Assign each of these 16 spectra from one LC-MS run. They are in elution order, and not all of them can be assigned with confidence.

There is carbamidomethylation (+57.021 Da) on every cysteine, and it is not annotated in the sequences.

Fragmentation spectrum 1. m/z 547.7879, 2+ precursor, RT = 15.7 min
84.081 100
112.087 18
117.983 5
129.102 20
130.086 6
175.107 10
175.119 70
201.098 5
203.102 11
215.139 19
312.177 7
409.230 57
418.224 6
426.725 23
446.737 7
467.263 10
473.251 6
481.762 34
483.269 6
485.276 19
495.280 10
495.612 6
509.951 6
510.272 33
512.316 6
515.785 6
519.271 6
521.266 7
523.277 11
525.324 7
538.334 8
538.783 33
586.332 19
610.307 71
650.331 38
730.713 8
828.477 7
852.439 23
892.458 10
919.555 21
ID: ELK[+114.0429]SNPHR
Confidence in the match: 99%
Modifications: a diglycine remnant of ubiquitin on K3
Molecular formula: C45H75N17O15
Mass error: -1.5 ppm
Protein's organism: Mus musculus
Order not shown by the fragments: none
Assignments: 175.119 y1, 312.177 y2, 409.230 y3, 523.277 y4, 610.307 y5, 852.439 y6, 426.725 y6++, 483.269 y7++, 485.276 b3, 467.263 b3-H2O, 215.139 a2, 538.783 p-H2O++, 112.087 Imm-R-NH3

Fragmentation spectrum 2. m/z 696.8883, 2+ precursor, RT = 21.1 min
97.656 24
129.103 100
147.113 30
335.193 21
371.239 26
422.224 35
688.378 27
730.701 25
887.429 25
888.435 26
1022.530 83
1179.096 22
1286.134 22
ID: KK[+114.0429]EASTVLSSTK
Confidence in the match: 65%
Other candidates: K[+114.0429]KEASTVLSSTK (prob. 20%)
Too few site-determining ions to place the modification firmly.
Assignments, taking the likeliest candidate: 147.113 y1, 335.193 y3, 422.224 y4, 1022.530 y10, 371.239 b2, 129.103 y1-H2O, 688.378 p-NH3++

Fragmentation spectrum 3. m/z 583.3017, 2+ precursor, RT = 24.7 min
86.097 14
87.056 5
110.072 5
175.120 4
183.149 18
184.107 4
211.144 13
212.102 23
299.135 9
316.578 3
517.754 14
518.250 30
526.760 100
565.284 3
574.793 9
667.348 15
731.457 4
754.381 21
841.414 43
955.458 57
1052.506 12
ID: LPNSSSYK[+114.0429]R
Confidence in the match: 99%
Modifications: a diglycine remnant of ubiquitin on K8
Molecular formula: C49H80N16O17
Mass error: +0.1 ppm
Protein's organism: Mus musculus
Order not shown by the fragments: S6-K8
Assignments: 175.120 y1, 667.348 y4, 754.381 y5, 841.414 y6, 955.458 y7, 1052.506 y8, 526.760 y8++, 211.144 b2, 517.754 y8-H2O++, 518.250 y8-NH3++, 183.149 a2, 574.793 p-NH3++, 184.107 internal PN-CO, 212.102 internal PN, 299.135 internal PNS, 86.097 Imm-L/I, 87.056 Imm-N

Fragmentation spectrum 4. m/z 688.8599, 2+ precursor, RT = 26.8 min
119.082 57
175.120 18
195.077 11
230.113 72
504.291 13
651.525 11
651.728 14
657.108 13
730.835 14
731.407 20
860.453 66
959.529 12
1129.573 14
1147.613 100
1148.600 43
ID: TQSTVENLSK[+114.0429]R
Confidence in the match: 99%
Modifications: a diglycine remnant of ubiquitin on K10
Molecular formula: C55H97N19O22
Mass error: -0.2 ppm
Protein's organism: Mus musculus
Order not shown by the fragments: T1-Q2, S3-T4, N7-L8, S9-K10
Assignments: 175.120 y1, 504.291 y3, 731.407 y5, 860.453 y6, 959.529 y7, 1147.613 y9, 230.113 b2

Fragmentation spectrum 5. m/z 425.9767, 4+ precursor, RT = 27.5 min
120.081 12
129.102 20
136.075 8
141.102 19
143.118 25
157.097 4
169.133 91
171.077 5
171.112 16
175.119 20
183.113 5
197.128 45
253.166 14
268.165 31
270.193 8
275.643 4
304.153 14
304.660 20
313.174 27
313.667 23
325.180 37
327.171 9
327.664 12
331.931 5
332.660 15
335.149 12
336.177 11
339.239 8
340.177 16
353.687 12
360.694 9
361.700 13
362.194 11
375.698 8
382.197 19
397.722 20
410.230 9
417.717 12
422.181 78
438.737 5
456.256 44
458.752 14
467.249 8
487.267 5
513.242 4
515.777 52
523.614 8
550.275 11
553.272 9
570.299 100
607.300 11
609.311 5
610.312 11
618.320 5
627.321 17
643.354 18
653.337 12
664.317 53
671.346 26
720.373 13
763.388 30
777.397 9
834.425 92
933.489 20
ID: LRADNTPVAVK[+114.0429]SCR
Confidence in the match: 99%
Modifications: a diglycine remnant of ubiquitin on K11
Molecular formula: C69H121N25O23S
Mass error: -0.6 ppm
Protein's organism: Mus musculus
Order not shown by the fragments: L1-R2, A3-D4
Assignments: 175.119 y1, 335.149 y2, 422.181 y3, 664.317 y4, 332.660 y4++, 763.388 y5, 382.197 y5++, 834.425 y6, 417.717 y6++, 933.489 y7, 467.249 y7++, 515.777 y8++, 270.193 b2, 456.256 b4, 570.299 b5, 671.346 b6, 336.177 b6++, 253.166 b2-NH3, 553.272 b5-NH3, 653.337 b6-H2O, 327.171 b6-H2O++, 327.664 b6-NH3++, 375.698 b7-H2O++, 643.354 a6, 143.118 internal VA-CO, 169.133 internal PV-CO, 171.112 internal VA, 197.128 internal PV, 268.165 internal PVA

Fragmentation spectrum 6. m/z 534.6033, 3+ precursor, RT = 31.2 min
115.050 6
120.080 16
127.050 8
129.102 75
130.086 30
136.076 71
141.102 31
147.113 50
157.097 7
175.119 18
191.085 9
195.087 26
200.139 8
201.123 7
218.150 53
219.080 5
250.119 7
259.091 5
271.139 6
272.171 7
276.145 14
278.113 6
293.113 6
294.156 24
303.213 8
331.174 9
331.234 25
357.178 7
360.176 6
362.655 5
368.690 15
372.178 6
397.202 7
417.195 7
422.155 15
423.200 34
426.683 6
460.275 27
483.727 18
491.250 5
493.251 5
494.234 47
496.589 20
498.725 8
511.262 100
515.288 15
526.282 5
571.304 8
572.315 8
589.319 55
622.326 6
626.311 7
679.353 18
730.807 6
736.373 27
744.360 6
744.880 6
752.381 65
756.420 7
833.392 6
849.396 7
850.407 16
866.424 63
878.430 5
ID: HGVEAK[+114.0429]NYEEIAK
Confidence in the match: 99%
Modifications: a diglycine remnant of ubiquitin on K6
Molecular formula: C69H108N20O24
Mass error: +2.2 ppm
Protein's organism: Mus musculus
Order not shown by the fragments: H1-G2
Assignments: 147.113 y1, 218.150 y2, 331.234 y3, 460.275 y4, 589.319 y5, 752.381 y6, 866.424 y7, 195.087 b2, 294.156 b3, 423.200 b4, 494.234 b5, 736.373 b6, 368.690 b6++, 129.102 y1-H2O, 130.086 y1-NH3, 200.139 y2-H2O, 201.123 y2-NH3, 571.304 y5-H2O, 849.396 y7-NH3, 276.145 b3-H2O, 360.176 b6-NH3++, 833.392 b7-NH3, 417.195 b7-NH3++, 498.725 b8-NH3++, 157.097 internal GV, 250.119 internal NY-CO, 259.091 internal EE, 278.113 internal NY, 293.113 internal YE, 357.178 internal GVEA, 372.178 internal EEI, 422.155 internal YEE, 136.076 Imm-Y

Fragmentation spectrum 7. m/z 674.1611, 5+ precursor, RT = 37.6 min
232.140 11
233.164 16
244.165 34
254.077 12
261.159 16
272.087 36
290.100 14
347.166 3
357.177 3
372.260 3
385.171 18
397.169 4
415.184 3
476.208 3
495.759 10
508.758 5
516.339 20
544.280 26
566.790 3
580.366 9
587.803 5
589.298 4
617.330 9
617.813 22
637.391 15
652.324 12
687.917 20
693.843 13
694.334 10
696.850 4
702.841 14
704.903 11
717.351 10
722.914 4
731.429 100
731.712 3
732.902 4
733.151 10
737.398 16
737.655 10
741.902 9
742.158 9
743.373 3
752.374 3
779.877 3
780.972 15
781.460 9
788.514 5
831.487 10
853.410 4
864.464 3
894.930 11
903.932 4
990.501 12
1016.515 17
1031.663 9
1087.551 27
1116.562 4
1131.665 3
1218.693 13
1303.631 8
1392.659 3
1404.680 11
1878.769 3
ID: DSSLPAK[+114.0429]NRPPDPSETVSTNQPPRPIVKPK
Confidence in the match: 90%
Modifications: a diglycine remnant of ubiquitin on K7
Molecular formula: C145H240N44O48
Mass error: -0.0 ppm
Protein's organism: Mus musculus
Order not shown by the fragments: D1-S3, L4-D12, P13-E15, P22-V27, P29-K30
Assignments: 244.165 y2, 372.260 y3, 1031.663 y9, 516.339 y9++, 580.366 y10++, 637.391 y11++, 687.917 y12++, 731.429 y13++, 831.487 y15++, 290.100 b3, 696.850 b12++, 853.410 b15++, 903.932 b16++, 722.914 y13-NH3++, 272.087 b3-H2O, 385.171 b4-H2O, 779.877 b14-H2O++, 894.930 b16-H2O++, 397.169 internal PDPS, 415.184 internal PSET

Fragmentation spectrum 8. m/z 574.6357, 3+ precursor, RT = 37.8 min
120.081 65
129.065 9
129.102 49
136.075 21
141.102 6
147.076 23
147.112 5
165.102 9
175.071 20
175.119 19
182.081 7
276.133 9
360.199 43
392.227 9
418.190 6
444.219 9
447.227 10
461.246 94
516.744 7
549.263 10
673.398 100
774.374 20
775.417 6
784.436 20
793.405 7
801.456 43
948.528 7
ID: SSKDNK[+114.0429]FQVITGQR
Confidence in the match: 95%
Modifications: a diglycine remnant of ubiquitin on K6
Molecular formula: C72H120N24O25
Mass error: -0.2 ppm
Protein's organism: Mus musculus
Order not shown by the fragments: K3-D4, N5-K6, V9-I10, G12-Q13
Assignments: 175.119 y1, 360.199 y3, 461.246 y4, 673.398 y6, 801.456 y7, 948.528 y8, 175.071 b2, 418.190 b4, 774.374 b6, 444.219 y4-NH3, 784.436 y7-NH3, 392.227 y7-H2O++, 516.744 b8-NH3++, 147.076 a2, 276.133 internal FQ, 120.081 Imm-F

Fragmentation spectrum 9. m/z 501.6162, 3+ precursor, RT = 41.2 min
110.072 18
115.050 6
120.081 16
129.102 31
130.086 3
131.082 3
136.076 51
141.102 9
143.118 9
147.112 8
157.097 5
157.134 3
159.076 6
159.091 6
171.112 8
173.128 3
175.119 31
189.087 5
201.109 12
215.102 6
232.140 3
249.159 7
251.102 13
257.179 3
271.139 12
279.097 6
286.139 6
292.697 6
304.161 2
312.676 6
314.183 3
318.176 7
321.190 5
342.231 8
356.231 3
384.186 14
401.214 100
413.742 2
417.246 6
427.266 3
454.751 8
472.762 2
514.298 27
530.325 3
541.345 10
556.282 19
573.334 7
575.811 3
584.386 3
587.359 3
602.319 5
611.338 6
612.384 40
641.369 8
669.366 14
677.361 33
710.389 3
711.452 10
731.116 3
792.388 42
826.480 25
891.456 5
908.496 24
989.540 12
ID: KK[+114.0429]GIAVDYLPER
Confidence in the match: 90%
Other candidates: K[+114.0429]KGIAVDYLPER (prob. 5%)
Too few site-determining ions to place the modification firmly.
Modifications: a diglycine remnant of ubiquitin on K2
Molecular formula: C67H111N19O20
Mass error: +1.0 ppm
Protein's organism: Mus musculus
Order not shown by the fragments: K1-I4
Assignments, taking the likeliest candidate: 175.119 y1, 304.161 y2, 401.214 y3, 201.109 y3++, 514.298 y4, 677.361 y5, 792.388 y6, 891.456 y7, 541.345 b4, 612.384 b5, 711.452 b6, 356.231 b6++, 826.480 b7, 413.742 b7++, 989.540 b8, 384.186 y3-NH3, 584.386 a5, 143.118 internal GI-CO, 171.112 internal GI, 215.102 internal VD, 251.102 internal DY-CO, 279.097 internal DY, 286.139 internal AVD, 136.076 Imm-Y

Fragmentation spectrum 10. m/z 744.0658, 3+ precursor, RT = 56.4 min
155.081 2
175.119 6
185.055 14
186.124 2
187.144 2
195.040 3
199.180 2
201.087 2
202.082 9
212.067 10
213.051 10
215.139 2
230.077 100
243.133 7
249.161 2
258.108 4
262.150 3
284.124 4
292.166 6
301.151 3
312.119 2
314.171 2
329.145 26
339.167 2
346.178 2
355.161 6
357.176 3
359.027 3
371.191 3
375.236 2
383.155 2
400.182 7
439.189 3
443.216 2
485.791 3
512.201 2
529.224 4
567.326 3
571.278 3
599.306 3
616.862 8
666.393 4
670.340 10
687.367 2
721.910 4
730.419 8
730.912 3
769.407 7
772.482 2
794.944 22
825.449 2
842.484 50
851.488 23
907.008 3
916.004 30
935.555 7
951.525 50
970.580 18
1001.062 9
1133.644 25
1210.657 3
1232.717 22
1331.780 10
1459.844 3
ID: DNVAELEQVVYKPQK[+114.0429]ISR
Confidence in the match: 99%
Modifications: a diglycine remnant of ubiquitin on K15
Molecular formula: C97H160N28O32
Mass error: +0.1 ppm
Protein's organism: Mus musculus
Order not shown by the fragments: D1-N2, P13-K15
Assignments: 175.119 y1, 262.150 y2, 375.236 y3, 842.484 y6, 970.580 y7, 485.791 y7++, 1133.644 y8, 567.326 y8++, 1232.717 y9, 616.862 y9++, 1331.780 y10, 666.393 y10++, 1459.844 y11, 730.419 y11++, 794.944 y12++, 851.488 y13++, 916.004 y14++, 951.525 y15++, 1001.062 y16++, 230.077 b2, 329.145 b3, 400.182 b4, 529.224 b5, 825.449 y6-NH3, 721.910 y11-NH3++, 907.008 y14-H2O++, 212.067 b2-H2O, 213.051 b2-NH3, 312.119 b3-NH3, 383.155 b4-NH3, 512.201 b5-NH3, 202.082 a2, 301.151 a3, 201.087 internal AE, 215.139 internal EL-CO, 243.133 internal EL, 258.108 internal EQ, 292.166 internal YK, 314.171 internal AEL, 339.167 internal EQV-H2O, 357.176 internal EQV, 371.191 internal LEQ, 443.216 internal AELE

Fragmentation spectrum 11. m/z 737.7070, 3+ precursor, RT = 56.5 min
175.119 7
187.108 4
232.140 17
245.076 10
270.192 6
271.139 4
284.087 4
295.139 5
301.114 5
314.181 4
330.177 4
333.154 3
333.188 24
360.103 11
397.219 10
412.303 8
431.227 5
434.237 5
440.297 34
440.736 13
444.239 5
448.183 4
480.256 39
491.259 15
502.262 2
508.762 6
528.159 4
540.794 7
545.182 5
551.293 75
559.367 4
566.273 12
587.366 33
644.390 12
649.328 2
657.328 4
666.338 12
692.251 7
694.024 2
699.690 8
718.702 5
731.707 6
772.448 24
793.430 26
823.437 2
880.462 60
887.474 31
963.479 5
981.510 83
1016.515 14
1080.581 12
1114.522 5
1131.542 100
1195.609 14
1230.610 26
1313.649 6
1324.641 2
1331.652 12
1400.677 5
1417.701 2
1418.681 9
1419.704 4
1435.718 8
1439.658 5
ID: RIGIFGQDEDVTSK[+114.0429]AFTGR
Confidence in the match: 99%
Modifications: a diglycine remnant of ubiquitin on K14
Molecular formula: C95H151N29O32
Mass error: -4.0 ppm
Protein's organism: Mus musculus
Order not shown by the fragments: R1-I2, G3-I4
Assignments: 175.119 y1, 232.140 y2, 333.188 y3, 480.256 y4, 551.293 y5, 793.430 y6, 397.219 y6++, 880.462 y7, 440.736 y7++, 981.510 y8, 491.259 y8++, 1080.581 y9, 540.794 y9++, 1195.609 y10, 1324.641 y11, 270.192 b2, 440.297 b4, 587.366 b5, 644.390 b6, 772.448 b7, 887.474 b8, 444.239 b8++, 1016.515 b9, 508.762 b9++, 1131.542 b10, 566.273 b10++, 1230.610 b11, 1331.652 b12, 666.338 b12++, 1418.681 b13, 314.181 b6-NH3++, 1114.522 b10-NH3, 1313.649 b12-H2O, 657.328 b12-H2O++, 1400.677 b13-H2O, 412.303 a4, 559.367 a5, 731.707 p-H2O+++, 245.076 internal DE, 301.114 internal GQD, 330.177 internal SK[+114.0429], 333.154 internal FGQ, 360.103 internal DED, 431.227 internal TSK[+114.0429], 448.183 internal FGQD, 502.262 internal TSK[+114.0429]A

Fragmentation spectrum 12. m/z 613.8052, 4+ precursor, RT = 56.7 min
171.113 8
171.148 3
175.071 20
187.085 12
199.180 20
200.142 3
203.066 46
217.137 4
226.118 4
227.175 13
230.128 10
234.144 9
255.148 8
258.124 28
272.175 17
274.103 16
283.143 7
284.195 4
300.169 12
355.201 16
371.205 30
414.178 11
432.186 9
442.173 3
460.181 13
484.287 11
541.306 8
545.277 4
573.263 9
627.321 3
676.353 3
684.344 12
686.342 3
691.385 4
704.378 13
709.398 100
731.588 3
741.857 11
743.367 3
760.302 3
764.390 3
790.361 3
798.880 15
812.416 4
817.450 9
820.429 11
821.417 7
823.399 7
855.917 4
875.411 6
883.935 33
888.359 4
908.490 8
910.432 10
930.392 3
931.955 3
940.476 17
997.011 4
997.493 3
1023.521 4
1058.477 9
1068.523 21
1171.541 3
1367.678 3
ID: SDAWLLGLNDGK[+114.0429]CAQPQLHSK
Confidence in the match: 99%
Modifications: a diglycine remnant of ubiquitin on K12
Molecular formula: C105H166N32O34S
Mass error: -2.0 ppm
Order not shown by the fragments: S1-D2, G11-K12, A14-Q15, P16-Q17, S20-K21
Assignments: 234.144 y2, 371.205 y3, 484.287 y4, 709.398 y6, 355.201 y6++, 908.490 y8, 1068.523 y9, 1367.678 y11, 684.344 y11++, 741.857 y12++, 798.880 y13++, 883.935 y15++, 940.476 y16++, 627.321 y16+++, 997.011 y17++, 203.066 b2, 274.103 b3, 460.181 b4, 573.263 b5, 686.342 b6, 743.367 b7, 691.385 y6-H2O, 820.429 y7-NH3, 790.361 y13-NH3++, 875.411 y15-NH3++, 931.955 y16-NH3++, 442.173 b4-H2O, 175.071 a2, 432.186 a4, 171.113 internal LG, 199.180 internal LL-CO, 226.118 internal QP, 227.175 internal LL, 230.128 internal AW-CO, 258.124 internal AW, 272.175 internal WL-CO, 284.195 internal LLG, 300.169 internal WL

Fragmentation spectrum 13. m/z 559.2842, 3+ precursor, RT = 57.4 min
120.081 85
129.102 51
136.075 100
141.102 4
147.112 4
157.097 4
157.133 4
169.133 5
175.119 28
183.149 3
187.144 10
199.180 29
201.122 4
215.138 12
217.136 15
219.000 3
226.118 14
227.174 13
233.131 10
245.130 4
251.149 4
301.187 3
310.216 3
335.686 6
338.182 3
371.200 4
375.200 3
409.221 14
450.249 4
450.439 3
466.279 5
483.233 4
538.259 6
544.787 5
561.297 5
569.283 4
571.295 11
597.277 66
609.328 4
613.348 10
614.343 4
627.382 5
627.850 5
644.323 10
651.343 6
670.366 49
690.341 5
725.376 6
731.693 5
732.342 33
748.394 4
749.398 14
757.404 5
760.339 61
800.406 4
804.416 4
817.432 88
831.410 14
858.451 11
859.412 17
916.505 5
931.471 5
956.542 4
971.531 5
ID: RYYNYVFGFYKR
Confidence in the match: 99%
Modifications: none
Molecular formula: C83H110N20O18
Mass error: +0.0 ppm
Protein's organism: Mus musculus
Order not shown by the fragments: R1-Y3, Y10-K11
Assignments: 175.119 y1, 466.279 y3, 613.348 y4, 670.366 y5, 335.686 y5++, 817.432 y6, 409.221 y6++, 916.505 y7, 483.233 b3, 597.277 b4, 760.339 b5, 859.412 b6, 800.406 y6-NH3, 569.283 a4, 732.342 a5, 831.410 a6, 120.081 Imm-F, 136.075 Imm-Y

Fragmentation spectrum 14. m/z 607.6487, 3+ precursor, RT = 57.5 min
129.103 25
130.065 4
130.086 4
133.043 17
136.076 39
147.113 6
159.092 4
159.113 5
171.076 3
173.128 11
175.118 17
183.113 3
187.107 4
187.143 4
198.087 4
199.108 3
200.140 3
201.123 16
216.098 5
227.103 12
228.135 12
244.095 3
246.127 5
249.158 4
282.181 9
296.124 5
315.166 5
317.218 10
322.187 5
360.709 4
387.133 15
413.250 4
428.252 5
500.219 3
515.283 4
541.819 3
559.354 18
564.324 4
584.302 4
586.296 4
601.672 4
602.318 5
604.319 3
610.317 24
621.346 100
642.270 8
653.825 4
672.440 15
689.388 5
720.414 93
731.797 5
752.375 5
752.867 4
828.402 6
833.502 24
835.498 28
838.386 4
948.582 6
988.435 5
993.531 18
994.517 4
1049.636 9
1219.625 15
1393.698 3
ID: LSVQSSPECIVGK[+114.0429]FR
Confidence in the match: 99%
Modifications: a diglycine remnant of ubiquitin on K13
Molecular formula: C78H129N23O25S
Mass error: -0.4 ppm
Protein's organism: Mus musculus
Order not shown by the fragments: L1-S2, V3-Q4, P7-E8
Assignments: 175.118 y1, 322.187 y2, 564.324 y3, 621.346 y4, 720.414 y5, 360.709 y5++, 833.502 y6, 993.531 y7, 1219.625 y9, 610.317 y9++, 653.825 y10++, 1393.698 y11, 201.123 b2, 428.252 b4, 515.283 b5, 602.318 b6, 828.402 b8, 988.435 b9, 604.319 y4-NH3, 752.375 y12-H2O++, 752.867 y12-NH3++, 183.113 b2-H2O, 282.181 b3-H2O, 584.302 b6-H2O, 173.128 a2, 159.113 internal SV-CO, 187.107 internal SV, 198.087 internal QS-H2O, 199.108 internal PE-CO, 200.140 internal VQ-CO, 216.098 internal QS, 227.103 internal PE, 228.135 internal VQ, 315.166 internal SVQ, 387.133 internal PEC, 500.219 internal PECI, 133.043 Imm-C(cam)

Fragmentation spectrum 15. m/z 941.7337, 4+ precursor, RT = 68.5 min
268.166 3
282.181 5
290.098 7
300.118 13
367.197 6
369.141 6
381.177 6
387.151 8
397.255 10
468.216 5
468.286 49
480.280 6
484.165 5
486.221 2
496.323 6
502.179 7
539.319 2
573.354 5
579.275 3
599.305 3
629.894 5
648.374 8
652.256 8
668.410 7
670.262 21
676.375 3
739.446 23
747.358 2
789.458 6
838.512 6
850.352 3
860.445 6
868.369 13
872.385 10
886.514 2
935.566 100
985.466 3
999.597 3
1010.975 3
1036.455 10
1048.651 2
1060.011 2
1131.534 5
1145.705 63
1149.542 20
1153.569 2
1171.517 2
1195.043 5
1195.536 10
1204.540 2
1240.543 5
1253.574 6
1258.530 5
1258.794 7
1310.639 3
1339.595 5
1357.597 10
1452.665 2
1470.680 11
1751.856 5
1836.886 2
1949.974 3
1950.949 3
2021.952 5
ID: SDSPDPAPTPALPMSK[+114.0429]QDAPSDSVLPIPVATAVHLK
Confidence in the match: 90%
Modifications: a diglycine remnant of ubiquitin on K16
Molecular formula: C165H267N43O55S
Mass error: -2.2 ppm
Protein's organism: Mus musculus
Order not shown by the fragments: S1-S3, P6-A7, P8-T9, P10-A11, P13-A19, P20-V24, T31-A32, H34-K36
Assignments: 397.255 y3, 496.323 y4, 668.410 y6, 739.446 y7, 838.512 y8, 935.566 y9, 468.286 y9++, 1048.651 y10, 1145.705 y11, 573.354 y11++, 1258.794 y12, 629.894 y12++, 290.098 b3, 387.151 b4, 502.179 b5, 670.262 b7, 868.369 b9, 1036.455 b11, 1149.542 b12, 1010.975 b19++, 1253.574 b24++, 369.141 b4-H2O, 484.165 b5-H2O, 652.256 b7-H2O, 850.352 b9-H2O, 1131.534 b12-H2O, 1195.043 b23-H2O++, 1195.536 b23-NH3++, 268.166 internal PVA, 282.181 internal PAL, 300.118 internal DSP, 367.197 internal PAPT, 381.177 internal PDPA, 480.280 internal PTPAL, 486.221 internal PSDSV, 539.319 internal PVATAV, 579.275 internal PDPAPT, 599.305 internal PSDSVL

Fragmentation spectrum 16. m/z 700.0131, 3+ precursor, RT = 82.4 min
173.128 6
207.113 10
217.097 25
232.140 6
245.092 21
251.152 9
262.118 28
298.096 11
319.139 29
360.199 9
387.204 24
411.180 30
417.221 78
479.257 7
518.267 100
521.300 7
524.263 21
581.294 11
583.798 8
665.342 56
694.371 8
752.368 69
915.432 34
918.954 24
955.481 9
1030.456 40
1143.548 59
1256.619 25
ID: FNGLLCHILDYSFTGGAGR
Confidence in the match: 99%
Modifications: only the fixed ones
Molecular formula: C94H140N26O27S
Mass error: +3.5 ppm
Protein's organism: Mus musculus
Order not shown by the fragments: F1-N2, L4-H7, G16-A17, G18-R19
Assignments: 232.140 y2, 360.199 y4, 417.221 y5, 518.267 y6, 665.342 y7, 752.368 y8, 915.432 y9, 1030.456 y10, 1143.548 y11, 1256.619 y12, 918.954 y17++, 262.118 b2, 319.139 b3, 955.481 b8, 245.092 b2-NH3, 251.152 internal HI, 298.096 internal CH, 387.204 internal LLC, 411.180 internal LCH, 524.263 internal LLCH

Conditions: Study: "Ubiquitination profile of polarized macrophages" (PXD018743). The sample comes from Mus musculus. The proteins underwent trypsin digestion. MS instrument: Q Exactive | fragmentation: HCD.